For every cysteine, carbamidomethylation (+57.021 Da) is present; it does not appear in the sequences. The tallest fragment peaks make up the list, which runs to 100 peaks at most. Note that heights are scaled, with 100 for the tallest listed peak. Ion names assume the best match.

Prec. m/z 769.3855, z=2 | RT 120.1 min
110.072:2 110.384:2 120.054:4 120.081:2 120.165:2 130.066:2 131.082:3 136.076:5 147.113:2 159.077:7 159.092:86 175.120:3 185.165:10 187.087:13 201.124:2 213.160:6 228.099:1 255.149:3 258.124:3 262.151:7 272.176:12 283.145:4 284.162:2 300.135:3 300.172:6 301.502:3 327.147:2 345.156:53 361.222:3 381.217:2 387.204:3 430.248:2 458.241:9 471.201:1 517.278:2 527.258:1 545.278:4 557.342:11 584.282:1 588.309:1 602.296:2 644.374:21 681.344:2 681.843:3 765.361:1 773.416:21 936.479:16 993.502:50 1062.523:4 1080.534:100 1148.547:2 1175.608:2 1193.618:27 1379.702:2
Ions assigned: 175.12 y1 +R, 262.15 y2 +S, 361.22 y3 +V, 557.34 y5 +PV, 644.37 y6 +S, 773.42 y7 +E, 936.48 y8 +Y, 993.50 y9 +G, 1080.53 y10 +S, 1193.62 y11 +L, 1379.70 y12 +W, 159.08 b2 +SA, 345.16 b3 +W, 458.24 b4 +L, 545.28 b5 +S, 602.30 b6 +G, 765.36 b7 +Y, 1062.52 y10-H2O, 1175.61 y11-H2O, 588.31 y11-H2O 2+, 681.34 y12-H2O 2+, 681.84 y12-NH3 2+, 327.15 b3-H2O, 527.26 b5-H2O, 584.28 b6-H2O, 131.08 a2, 430.25 a4, 517.28 a5, 201.12 int LS, 258.12 int AW, 272.18 int WL-CO, 284.16 int SPV, 300.17 int WL, 387.20 int WLS, 136.08 Imm-Y, 159.09 Imm-W
Hits:
#1 SAWLSGYESPVVSR, 0.99
Modifications: none; Intensity explained: 88%; Bonds covered: 11 of 13; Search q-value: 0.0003; Measured neutral mass: 1536.756 Da

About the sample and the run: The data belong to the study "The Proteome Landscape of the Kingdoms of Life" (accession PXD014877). The sample: organism: Gallus gallus; fraction: high-pH fraction 7. The digestion used trypsin. Measured on Q Exactive (HCD).